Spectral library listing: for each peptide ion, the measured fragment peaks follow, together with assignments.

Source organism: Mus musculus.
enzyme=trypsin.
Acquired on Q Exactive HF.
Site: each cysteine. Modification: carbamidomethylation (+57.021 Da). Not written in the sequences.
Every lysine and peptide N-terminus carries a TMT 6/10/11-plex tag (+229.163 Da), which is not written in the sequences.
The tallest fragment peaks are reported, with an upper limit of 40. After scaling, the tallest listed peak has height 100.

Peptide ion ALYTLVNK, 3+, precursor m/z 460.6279
107.049 6
120.081 24
136.076 34 immonium Y
143.118 10
157.126 5
171.113 4
175.119 10
185.165 5
187.144 4
193.142 4
229.167 4
230.170 68 intact tag
273.212 14 a1
301.207 50 b1
313.244 4
376.276 42 y1
386.297 14 a2
414.292 82 b2
416.262 10
467.282 4
473.292 23 y2-NH3
485.293 12
490.319 100 y2
501.287 6
549.360 16 a3
554.350 5
577.355 70 b3
586.367 6
589.388 30 y3
620.361 4
630.347 4
634.372 16
648.358 10
650.409 16 a4
660.393 54 b4-H2O
678.403 63 b4
702.472 4 y4
763.491 6 a5
773.482 6 b5-H2O
791.487 9 b5
Confidence in the match: confident, 99%

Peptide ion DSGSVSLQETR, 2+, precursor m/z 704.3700
101.072 16 immonium Q
110.072 25
112.087 12 immonium R-NH3
116.071 10
136.076 11
144.077 12
158.093 29 y1-NH3
175.119 68 y1
188.160 13
230.171 100 intact tag
259.141 24 y2-NH3
273.213 21
276.167 82 y2
345.198 39 b1
372.690 11
376.276 23
404.235 12 a2
432.230 12 b2
489.251 10 b3
548.289 12 a4
558.273 12 b4-H2O
572.399 33
576.284 54 b4
647.357 21 a5
675.353 34 b5
695.364 10 parent-H2O(2+)
724.489 31
733.383 15 y6
744.375 35 b6-H2O
762.385 69 b6
837.574 20
847.476 12 a7
857.453 11 b7-H2O
875.469 17 b7
976.507 13 y9
1003.526 16 b8
1063.541 63 y10
1249.606 18
1250.604 46
1253.615 23
Confidence in the match: confident, 99%